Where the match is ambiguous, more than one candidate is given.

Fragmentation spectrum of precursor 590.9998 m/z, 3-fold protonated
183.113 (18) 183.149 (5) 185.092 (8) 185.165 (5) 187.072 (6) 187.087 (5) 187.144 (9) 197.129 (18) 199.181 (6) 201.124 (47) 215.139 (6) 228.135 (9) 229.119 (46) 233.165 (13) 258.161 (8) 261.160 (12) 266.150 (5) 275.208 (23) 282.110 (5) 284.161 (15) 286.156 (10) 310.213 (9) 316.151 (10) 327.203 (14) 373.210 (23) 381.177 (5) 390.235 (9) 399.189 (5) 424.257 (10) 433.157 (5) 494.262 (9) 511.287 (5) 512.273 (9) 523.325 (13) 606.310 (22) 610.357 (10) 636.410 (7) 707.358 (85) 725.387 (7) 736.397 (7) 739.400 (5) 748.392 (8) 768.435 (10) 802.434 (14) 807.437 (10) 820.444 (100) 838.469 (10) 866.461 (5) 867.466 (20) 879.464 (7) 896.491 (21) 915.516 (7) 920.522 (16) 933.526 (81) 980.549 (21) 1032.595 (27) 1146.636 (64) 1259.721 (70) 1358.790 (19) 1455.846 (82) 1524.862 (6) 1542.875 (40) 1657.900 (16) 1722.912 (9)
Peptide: LDSPVLNVLITSEDKK
Reliability: very high, 99%
Mods: none
Molecular formula: C78H135N19O27
Intensity explained: 79%
Backbone bonds with an ion: 13 of 15
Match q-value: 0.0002
Neutral mass: 1769.978 Da
Order not shown by the fragments: S12-E13
Annotated peaks:
m/z 275.208: y2
m/z 390.235: y3
m/z 606.310: y5
m/z 707.358: y6
m/z 820.444: y7
m/z 933.526: y8
m/z 1032.595: y9
m/z 1146.636: y10
m/z 1259.721: y11
m/z 1358.790: y12
m/z 1455.846: y13
m/z 1542.875: y14
m/z 1657.900: y15
m/z 229.119: b2
m/z 316.151: b3
m/z 512.273: b5
m/z 739.400: b7
m/z 838.469: b8
m/z 373.210: y3-17
m/z 802.434: y7-18
m/z 915.516: y8-18
m/z 1524.862: y14-18
m/z 494.262: b5-18
m/z 201.124: a2
m/z 185.092: int SP
m/z 187.144: int IT-28
m/z 197.129: int PV
m/z 215.139: int IT
m/z 228.135: int LN
m/z 266.150: int SPV-18
m/z 284.161: int SPV
m/z 310.213: int PVL
m/z 327.203: int VLN
m/z 399.189: int DSPV
m/z 424.257: int PVLN
m/z 433.157: int TSED
m/z 523.325: int PVLNV
m/z 636.410: int PVLNVL

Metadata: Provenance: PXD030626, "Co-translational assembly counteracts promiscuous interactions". This one is from Saccharomyces cerevisiae. The sample: material: affinity pull-down eluate. Cleavage enzyme: trypsin. Which instrument? Orbitrap Fusion Lumos. Where isotope peaks gave a fragment's charge, it was converted to its singly charged m/z.